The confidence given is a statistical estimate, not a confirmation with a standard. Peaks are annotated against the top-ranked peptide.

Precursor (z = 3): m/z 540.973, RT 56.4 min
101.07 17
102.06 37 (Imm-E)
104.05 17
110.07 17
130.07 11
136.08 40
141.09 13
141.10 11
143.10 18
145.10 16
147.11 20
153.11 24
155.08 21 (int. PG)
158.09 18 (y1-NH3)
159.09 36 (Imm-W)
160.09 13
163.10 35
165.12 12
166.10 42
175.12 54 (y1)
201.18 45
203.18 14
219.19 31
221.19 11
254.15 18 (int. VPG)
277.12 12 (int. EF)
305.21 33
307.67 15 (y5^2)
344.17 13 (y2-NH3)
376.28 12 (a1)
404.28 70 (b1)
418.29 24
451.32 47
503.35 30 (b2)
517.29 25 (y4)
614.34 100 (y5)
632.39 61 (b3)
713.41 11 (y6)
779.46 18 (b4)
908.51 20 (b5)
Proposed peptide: (+304.21)-VVEFEVPGVWR
Certainty: very strong
Next best: none
Chemical formula: C70[13C]7H117N18[15N]O19
Bonds covered: 8 of 10
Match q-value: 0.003

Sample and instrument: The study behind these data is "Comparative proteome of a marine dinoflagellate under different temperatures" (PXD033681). The biological material was derived from Prorocentrum donghaiense. Sample conditions: material: cells; medium: K medium in filtered seawater (30 psu); itraq mix: 19, 22, 25 and 28 °C, two biological replicates each. Digestion of the proteins employed trypsin. The measurements used Q Exactive as the mass spectrometer and HCD for fragmentation.